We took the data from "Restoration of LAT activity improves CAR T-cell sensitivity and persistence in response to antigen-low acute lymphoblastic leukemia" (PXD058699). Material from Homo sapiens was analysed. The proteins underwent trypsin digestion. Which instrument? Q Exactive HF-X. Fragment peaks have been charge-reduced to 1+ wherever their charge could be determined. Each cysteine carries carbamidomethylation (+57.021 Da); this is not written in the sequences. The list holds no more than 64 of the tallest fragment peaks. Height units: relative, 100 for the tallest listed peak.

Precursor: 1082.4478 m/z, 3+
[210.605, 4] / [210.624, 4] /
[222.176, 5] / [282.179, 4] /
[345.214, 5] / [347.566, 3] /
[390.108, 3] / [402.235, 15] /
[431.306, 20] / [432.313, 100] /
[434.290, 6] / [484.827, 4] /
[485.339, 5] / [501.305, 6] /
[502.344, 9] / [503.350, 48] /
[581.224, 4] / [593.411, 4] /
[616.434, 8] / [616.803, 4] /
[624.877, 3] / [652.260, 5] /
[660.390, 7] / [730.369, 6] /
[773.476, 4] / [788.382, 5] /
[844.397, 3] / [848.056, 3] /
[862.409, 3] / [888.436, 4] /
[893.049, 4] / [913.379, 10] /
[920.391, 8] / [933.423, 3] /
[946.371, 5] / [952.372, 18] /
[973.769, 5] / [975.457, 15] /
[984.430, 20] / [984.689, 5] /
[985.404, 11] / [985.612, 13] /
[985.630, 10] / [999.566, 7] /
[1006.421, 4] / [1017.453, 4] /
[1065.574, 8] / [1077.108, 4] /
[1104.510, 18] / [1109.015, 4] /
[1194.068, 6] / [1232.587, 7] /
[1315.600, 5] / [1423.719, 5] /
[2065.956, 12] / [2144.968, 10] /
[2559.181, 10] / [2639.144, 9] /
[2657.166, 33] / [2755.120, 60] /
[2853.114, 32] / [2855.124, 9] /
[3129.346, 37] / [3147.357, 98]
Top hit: NDCEENGLAKES[Phospho]EDDLNKESEEEVGPTK, high, 90%
Modifications: phosphorylation on S12
Formula: C126H202N35O61PS
Theoretical neutral mass: 3244.3239 Da
Precursor error: -0.7 ppm
Share of listed intensity explained: 11%
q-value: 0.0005
From protein: 17S U2 SnRNP complex component HTATSF1 (HTATSF1, O43719)
Location: 510-537
Taxon: Homo sapiens
Order not fixed by the main ion series: N1-C3, E4-D15, L16-N17, P26-K28
Ion assignments: 345.214 -> y3; 402.235 -> y4; 501.305 -> y5; 888.436 -> y8; 975.457 -> y9; 1104.510 -> y10; 1232.587 -> y11; 616.803 -> y11^2; 730.369 -> y13^2; 390.108 -> b3; 2144.968 -> y19-98